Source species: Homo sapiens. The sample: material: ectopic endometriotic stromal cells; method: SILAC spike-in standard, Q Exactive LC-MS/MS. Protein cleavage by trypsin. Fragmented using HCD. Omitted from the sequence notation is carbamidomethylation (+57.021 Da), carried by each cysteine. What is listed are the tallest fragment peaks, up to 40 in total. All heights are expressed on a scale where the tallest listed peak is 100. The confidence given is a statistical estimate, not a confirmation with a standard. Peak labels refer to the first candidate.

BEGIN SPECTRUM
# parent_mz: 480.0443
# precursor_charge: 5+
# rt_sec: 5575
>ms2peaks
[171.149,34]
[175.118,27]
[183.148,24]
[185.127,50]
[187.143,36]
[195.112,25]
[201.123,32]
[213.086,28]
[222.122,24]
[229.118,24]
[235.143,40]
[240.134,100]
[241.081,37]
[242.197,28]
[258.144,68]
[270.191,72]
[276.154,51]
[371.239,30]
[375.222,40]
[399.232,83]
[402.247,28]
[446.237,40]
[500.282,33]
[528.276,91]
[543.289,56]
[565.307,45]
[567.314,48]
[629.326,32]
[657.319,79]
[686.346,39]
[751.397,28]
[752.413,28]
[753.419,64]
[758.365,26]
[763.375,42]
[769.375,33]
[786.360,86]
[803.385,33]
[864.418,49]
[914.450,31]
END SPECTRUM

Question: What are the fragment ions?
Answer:
* 528.28 = b4
* 786.36 = b6
* 399.23 = b3
* 657.32 = b5
* 270.19 = b2
* 258.14 = y2-H2O
* 276.15 = y2
* 375.22 = y3
* 500.28 = a4
* 769.38 = y6
* 629.33 = a5
* 914.45 = b7
* 371.24 = a3
* 242.20 = a2
* 758.37 = a6

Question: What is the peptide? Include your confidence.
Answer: RLEEEEKVVEEEKQEHVEK (prob. 0.99)

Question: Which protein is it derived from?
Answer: Microtubule-actin cross-linking factor 1, isoforms 1/2/3/4/5 (MACF1, Q9UPN3), residues 1412 to 1430.

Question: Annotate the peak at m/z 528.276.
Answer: That's b4 at m/z 528.276, in other words the first 4 residues (RLEE), charge 1+.

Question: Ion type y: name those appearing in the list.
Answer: y2, y3 and y6.